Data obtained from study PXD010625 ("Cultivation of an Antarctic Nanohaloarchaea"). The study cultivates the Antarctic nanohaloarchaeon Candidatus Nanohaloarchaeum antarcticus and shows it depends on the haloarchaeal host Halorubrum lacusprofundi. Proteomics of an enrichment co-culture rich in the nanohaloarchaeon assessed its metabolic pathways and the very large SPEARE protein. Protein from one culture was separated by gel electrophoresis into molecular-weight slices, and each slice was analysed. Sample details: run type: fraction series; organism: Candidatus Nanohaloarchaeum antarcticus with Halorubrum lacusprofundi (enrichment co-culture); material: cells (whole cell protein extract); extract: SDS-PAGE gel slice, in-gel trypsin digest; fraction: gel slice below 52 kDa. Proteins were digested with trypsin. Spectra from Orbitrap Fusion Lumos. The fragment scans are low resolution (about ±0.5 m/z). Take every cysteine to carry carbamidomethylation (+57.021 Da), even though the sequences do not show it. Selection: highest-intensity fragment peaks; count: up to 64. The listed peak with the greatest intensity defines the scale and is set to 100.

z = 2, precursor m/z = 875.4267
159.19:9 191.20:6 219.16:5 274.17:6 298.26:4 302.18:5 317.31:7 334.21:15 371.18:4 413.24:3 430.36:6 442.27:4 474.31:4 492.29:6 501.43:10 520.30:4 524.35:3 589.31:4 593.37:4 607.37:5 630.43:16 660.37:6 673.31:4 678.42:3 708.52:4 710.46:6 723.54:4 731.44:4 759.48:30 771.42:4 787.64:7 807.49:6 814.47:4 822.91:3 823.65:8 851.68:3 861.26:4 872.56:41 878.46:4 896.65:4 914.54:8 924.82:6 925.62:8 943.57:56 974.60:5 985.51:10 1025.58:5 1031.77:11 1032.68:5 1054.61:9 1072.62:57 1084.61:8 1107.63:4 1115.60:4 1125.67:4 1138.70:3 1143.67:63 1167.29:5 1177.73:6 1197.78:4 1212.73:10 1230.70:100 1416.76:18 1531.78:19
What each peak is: 317.31 y3; 430.36 y4; 501.43 y5; 630.43 y6; 759.48 y7; 872.56 y8; 943.57 y9; 1072.62 y10; 1143.67 y11; 1230.70 y12; 1416.76 y13; 1531.78 y14; 219.16 b2; 334.21 b3; 520.30 b4; 607.37 b5; 678.42 b6; 807.49 b7; 878.46 b8; 413.24 y4-NH3; 925.62 y9-H2O; 1054.61 y10-H2O; 1125.67 y11-H2O; 1212.73 y12-H2O; 589.31 b5-H2O; 660.37 b6-H2O; 191.20 a2; 492.29 a4; 159.19 W immonium
Shortlist:
1. AFDWSAEALEEALAAR: 99%
Elemental formula: C78H116N20O26
Intensity explained: 75%
Residues whose order the peaks leave open: A1-F2, A14-R16